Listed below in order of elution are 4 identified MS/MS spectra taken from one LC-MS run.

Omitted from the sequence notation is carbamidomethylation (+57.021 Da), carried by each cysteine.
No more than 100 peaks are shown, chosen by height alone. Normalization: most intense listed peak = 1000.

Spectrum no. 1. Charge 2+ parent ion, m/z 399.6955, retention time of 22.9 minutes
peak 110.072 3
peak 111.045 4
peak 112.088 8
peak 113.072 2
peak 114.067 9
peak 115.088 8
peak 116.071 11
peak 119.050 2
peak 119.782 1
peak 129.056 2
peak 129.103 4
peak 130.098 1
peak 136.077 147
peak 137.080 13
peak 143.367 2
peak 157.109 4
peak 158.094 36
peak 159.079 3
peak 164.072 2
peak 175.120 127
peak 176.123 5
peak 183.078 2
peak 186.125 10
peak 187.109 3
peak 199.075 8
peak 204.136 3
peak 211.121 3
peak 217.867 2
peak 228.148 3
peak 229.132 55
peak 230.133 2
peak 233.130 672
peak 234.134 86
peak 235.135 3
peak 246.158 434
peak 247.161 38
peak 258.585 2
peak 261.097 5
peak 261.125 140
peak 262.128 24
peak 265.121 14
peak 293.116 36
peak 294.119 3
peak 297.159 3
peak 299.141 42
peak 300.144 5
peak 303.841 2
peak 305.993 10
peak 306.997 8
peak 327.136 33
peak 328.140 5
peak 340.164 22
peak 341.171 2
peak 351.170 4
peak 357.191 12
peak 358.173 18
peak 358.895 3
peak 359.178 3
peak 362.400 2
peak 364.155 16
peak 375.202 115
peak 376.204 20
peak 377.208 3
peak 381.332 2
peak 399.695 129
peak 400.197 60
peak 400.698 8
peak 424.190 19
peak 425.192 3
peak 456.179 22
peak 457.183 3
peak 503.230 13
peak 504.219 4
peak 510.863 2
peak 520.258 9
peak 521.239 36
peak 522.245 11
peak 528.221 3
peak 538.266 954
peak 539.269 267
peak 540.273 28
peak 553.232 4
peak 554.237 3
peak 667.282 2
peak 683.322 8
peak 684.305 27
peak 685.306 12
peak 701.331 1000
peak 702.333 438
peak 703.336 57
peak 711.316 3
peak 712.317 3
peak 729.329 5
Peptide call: PYYEAR
Confidence: high
Error: +7.1 ppm
Source protein: SH3 domain-binding protein 5-like (SH3BP5L, Q7L8J4)
Observed mass: 797.376 Da
Peak identities:
mz,ion
112.088,immonium R-NH3
136.077,immonium Y
137.080,immonium Y isotope
157.109,y1-H2O
158.094,y1-NH3
175.120,y1
176.123,y1 isotope
228.148,y2-H2O
229.132,y2-NH3
230.133,y2-NH3 isotope
233.130,a2
234.134,a2 isotope
235.135,a2 2nd isotope
246.158,y2
247.161,y2 isotope
261.125,b2
262.128,b2 isotope
265.121,internal YE-CO
293.116,internal YE
294.119,internal YE isotope
299.141,internal YY-CO
300.144,internal YY-CO isotope
327.136,internal YY
328.140,internal YY isotope
351.170,y5++
357.191,y3-H2O
358.173,y3-NH3
359.178,y3-NH3 isotope
364.155,internal YEA
375.202,y3
376.204,y3 isotope
377.208,y3 2nd isotope
399.695,p++
400.197,p++ isotope
400.698,p++ 2nd isotope
424.190,b3
425.192,b3 isotope
456.179,internal YYE
457.183,internal YYE isotope
520.258,y4-H2O
521.239,y4-NH3
522.245,y4-NH3 isotope
538.266,y4
539.269,y4 isotope
540.273,y4 2nd isotope
553.232,b4
683.322,y5-H2O
684.305,y5-NH3
685.306,y5-NH3 isotope
701.331,y5
702.333,y5 isotope
703.336,y5 2nd isotope

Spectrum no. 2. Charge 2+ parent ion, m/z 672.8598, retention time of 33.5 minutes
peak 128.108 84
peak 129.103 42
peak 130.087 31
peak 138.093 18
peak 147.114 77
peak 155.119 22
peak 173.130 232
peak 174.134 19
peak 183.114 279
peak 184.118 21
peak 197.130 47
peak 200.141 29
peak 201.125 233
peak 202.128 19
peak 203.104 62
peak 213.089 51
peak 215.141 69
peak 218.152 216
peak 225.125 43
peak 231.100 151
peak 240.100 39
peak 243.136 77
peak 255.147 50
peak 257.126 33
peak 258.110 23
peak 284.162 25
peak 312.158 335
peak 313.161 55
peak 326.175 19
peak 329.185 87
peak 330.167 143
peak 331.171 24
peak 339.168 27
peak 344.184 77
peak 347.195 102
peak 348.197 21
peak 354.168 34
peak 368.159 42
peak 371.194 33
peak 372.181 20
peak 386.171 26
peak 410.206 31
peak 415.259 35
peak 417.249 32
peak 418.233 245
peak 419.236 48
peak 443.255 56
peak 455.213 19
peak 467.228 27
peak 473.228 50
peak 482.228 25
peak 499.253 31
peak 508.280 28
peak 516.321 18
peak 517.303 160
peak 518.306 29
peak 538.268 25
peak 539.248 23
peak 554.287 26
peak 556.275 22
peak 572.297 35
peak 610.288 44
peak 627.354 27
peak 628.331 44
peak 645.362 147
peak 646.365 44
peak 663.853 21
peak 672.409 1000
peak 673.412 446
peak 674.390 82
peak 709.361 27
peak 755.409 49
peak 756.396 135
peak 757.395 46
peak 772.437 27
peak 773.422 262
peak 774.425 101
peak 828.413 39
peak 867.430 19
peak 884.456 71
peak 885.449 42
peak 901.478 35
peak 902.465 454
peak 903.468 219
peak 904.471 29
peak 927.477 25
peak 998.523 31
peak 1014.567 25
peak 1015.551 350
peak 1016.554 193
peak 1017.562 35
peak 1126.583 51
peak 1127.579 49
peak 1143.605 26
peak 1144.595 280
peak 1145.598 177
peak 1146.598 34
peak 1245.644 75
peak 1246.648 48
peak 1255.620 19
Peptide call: VTELEQQVAQ[Deamidated]AK
Confidence: high
Error: +8.8 ppm
Source protein: SH3 domain-binding protein 5-like (SH3BP5L, Q7L8J4)
Observed mass: 1343.705 Da
Peak identities:
mz,ion
129.103,y1-H2O
130.087,y1-NH3
147.114,y1
173.130,a2
174.134,a2 isotope
183.114,b2-H2O
184.118,b2-H2O isotope
200.141,y2-H2O
201.125,b2
202.128,b2 isotope
203.104,internal TE-CO
213.089,internal TE-H2O
215.141,internal EL-CO
218.152,y2
225.125,internal EL-H2O
231.100,internal TE
240.100,internal EQ-H2O
243.136,internal EL
257.126,internal QQ
258.110,internal EQ
312.158,b3-H2O
313.161,b3-H2O isotope
326.175,internal TEL-H2O
329.185,y3-H2O
330.167,b3
331.171,b3 isotope
344.184,internal TEL
347.195,y3
348.197,y3 isotope
354.168,internal ELE-H2O
368.159,internal EQQ-H2O
371.194,internal LEQ
372.181,internal ELE
386.171,internal EQQ
415.259,a4
418.233,y4
419.236,y4 isotope
443.255,b4
473.228,internal TELE
499.253,internal LEQQ
508.280,y9++
517.303,y5
518.306,y5 isotope
554.287,b5-H2O
572.297,b5
628.331,y6-NH3
645.362,y6
646.365,y6 isotope
663.853,p-H2O++
756.396,y7-NH3
757.395,y7-NH3 isotope
773.422,y7
774.425,y7 isotope
828.413,b7
884.456,y8-H2O
902.465,y8
903.468,y8 isotope
904.471,y8 2nd isotope
998.523,b9
1015.551,y9
1016.554,y9 isotope
1017.562,y9 2nd isotope
1126.583,y10-H2O
1127.579,y10-H2O isotope
1144.595,y10
1145.598,y10 isotope
1146.598,y10 2nd isotope
1245.644,y11
1246.648,y11 isotope

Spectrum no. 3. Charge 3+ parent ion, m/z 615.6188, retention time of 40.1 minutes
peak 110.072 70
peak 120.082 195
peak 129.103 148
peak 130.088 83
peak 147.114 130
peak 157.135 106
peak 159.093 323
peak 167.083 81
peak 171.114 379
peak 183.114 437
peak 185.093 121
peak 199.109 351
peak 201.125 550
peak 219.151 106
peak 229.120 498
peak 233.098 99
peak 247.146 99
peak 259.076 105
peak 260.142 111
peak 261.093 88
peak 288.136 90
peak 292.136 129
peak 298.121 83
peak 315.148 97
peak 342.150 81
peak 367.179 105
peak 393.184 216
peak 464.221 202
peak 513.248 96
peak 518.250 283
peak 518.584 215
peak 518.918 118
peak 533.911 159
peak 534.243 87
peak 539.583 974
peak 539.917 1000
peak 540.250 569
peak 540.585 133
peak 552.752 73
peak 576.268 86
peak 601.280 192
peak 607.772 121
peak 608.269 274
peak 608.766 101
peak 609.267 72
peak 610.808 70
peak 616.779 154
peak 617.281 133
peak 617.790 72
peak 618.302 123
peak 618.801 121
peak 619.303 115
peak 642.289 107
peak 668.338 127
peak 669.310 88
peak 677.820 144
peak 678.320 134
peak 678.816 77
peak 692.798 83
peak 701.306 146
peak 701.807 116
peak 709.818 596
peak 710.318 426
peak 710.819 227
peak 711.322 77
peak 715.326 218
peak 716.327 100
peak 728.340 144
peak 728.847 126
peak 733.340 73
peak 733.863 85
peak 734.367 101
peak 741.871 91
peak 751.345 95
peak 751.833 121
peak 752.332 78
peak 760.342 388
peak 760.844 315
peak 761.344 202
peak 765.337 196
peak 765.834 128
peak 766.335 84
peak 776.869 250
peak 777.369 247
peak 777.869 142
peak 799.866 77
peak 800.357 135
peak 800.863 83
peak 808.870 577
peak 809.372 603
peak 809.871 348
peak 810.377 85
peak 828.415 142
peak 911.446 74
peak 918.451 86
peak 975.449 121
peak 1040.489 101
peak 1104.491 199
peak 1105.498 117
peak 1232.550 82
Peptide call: LDPTWQEMLN[Deamidated]HATCK
Confidence: high
Error: +6.1 ppm
Source protein: SH3 domain-binding protein 5-like (SH3BP5L, Q7L8J4)
Observed mass: 1843.835 Da
Peak identities:
mz,ion
110.072,immonium H
129.103,y1-H2O
130.088,y1-NH3
147.114,y1
159.093,immonium W
201.125,a2
229.120,b2
513.248,internal PTWQ
539.583,y13+++
539.917,y13+++ isotope
540.250,y13+++ 2nd isotope
540.585,y13+++ 3rd isotope
552.752,y9++
607.772,y10-H2O++
608.269,y10-NH3++
608.766,y10-NH3++ isotope
609.267,y10-NH3++ 2nd isotope
642.289,internal PTWQE
701.306,y11-NH3++
701.807,y11-NH3++ isotope
709.818,y11++
710.318,y11++ isotope
710.819,y11++ 2nd isotope
711.322,y11++ 3rd isotope
751.345,y12-H2O++
751.833,y12-NH3++
752.332,y12-NH3++ isotope
760.342,y12++
760.844,y12++ isotope
761.344,y12++ 2nd isotope
799.866,y13-H2O++
800.357,y13-NH3++
800.863,y13-NH3++ isotope
808.870,y13++
809.372,y13++ isotope
809.871,y13++ 2nd isotope
810.377,y13++ 3rd isotope
975.449,y8
1104.491,y9
1105.498,y9 isotope
1232.550,y10

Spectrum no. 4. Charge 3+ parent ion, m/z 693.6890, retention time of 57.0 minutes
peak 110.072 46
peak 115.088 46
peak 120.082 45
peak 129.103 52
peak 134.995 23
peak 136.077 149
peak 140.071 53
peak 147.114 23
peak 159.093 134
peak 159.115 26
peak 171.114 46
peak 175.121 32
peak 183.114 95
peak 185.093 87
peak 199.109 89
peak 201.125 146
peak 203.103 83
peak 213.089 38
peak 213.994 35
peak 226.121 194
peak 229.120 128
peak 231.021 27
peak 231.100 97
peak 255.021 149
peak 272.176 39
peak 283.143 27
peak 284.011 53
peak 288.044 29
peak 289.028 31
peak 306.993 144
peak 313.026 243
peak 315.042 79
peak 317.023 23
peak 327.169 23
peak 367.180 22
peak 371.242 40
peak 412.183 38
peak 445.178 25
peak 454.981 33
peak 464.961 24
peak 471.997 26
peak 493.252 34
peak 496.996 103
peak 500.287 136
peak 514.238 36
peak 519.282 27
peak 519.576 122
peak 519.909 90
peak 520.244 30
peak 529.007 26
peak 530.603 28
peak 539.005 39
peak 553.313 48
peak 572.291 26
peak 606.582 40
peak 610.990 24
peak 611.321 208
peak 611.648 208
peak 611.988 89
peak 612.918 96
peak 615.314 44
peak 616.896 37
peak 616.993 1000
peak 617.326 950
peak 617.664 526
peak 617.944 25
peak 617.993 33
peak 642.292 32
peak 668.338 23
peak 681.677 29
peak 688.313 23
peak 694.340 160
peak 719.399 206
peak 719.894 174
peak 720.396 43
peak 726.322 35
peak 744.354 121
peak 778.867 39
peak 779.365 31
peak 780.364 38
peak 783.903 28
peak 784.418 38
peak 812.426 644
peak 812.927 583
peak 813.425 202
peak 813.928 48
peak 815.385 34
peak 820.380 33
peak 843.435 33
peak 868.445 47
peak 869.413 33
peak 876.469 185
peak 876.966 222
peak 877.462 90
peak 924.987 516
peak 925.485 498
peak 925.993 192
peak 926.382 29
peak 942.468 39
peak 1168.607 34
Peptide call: ETPQGELRPEVVEDEVPR
Confidence: high
Error: +8.2 ppm
Source protein: SH3 domain-binding protein 5-like (SH3BP5L, Q7L8J4)
Observed mass: 2078.045 Da
Peak identities:
mz,ion
175.121,y1
203.103,a2
213.089,b2-H2O
231.100,b2
272.176,y2
283.143,internal PQG
327.169,internal TPQ
371.242,y3
500.287,y4
615.314,y5
616.993,y16+++
617.326,y16+++ isotope
617.664,y16+++ 2nd isotope
668.338,b12++
719.399,y12++
744.354,y6
783.903,y13++
812.426,y14++
812.927,y14++ isotope
813.425,y14++ 2nd isotope
813.928,y14++ 3rd isotope
843.435,y7
876.469,y15++
876.966,y15++ isotope
877.462,y15++ 2nd isotope
924.987,y16++
925.485,y16++ isotope
925.993,y16++ 2nd isotope
1168.607,y10

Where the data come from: The origin of the sample is Homo sapiens. Proteolytic enzyme: trypsin. The data were collected using HCD fragmentation.